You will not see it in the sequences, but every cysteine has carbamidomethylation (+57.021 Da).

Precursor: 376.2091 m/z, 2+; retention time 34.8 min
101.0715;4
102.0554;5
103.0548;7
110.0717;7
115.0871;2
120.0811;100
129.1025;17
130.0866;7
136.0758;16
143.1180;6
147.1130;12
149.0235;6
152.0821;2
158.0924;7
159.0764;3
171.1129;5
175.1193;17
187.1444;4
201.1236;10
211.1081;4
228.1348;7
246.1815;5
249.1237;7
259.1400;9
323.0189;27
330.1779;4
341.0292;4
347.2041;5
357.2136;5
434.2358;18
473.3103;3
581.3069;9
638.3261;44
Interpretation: IGFSATR - firm, 99%
Mods: none; Elemental formula: C33H54N10O10; Monoisotopic mass: 750.4024 Da; Precursor mass error: +1.6 ppm; Matched intensity: 58%; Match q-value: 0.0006
Peak labels:
101.0715;4 [?]
102.0554;5 [?]
103.0548;7 [?]
110.0717;7 [?]
115.0871;2 [?]
120.0811;100 [Imm-F]
129.1025;17 [?]
130.0866;7 [?]
136.0758;16 [?]
143.1180;6 [a2]
147.1130;12 [?]
149.0235;6 [?]
152.0821;2 [?]
158.0924;7 [y1-NH3]
159.0764;3 [int(SA)]
171.1129;5 [b2]
175.1193;17 [y1]
187.1444;4 [?]
201.1236;10 [?]
211.1081;4 [?]
228.1348;7 [?]
246.1815;5 [?]
249.1237;7 [?]
259.1400;9 [y2-NH3]
323.0189;27 [?]
330.1779;4 [y3-NH3]
341.0292;4 [?]
347.2041;5 [y3]
357.2136;5 [?]
434.2358;18 [y4]
473.3103;3 [?]
581.3069;9 [y5]
638.3261;44 [y6]

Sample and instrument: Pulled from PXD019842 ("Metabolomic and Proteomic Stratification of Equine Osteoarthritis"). Species sampled: Equus caballus. The sample: material: synovial fluid; extract: ProteoMiner depleted. Digestion: trypsin. MS/MS acquired on Q Exactive.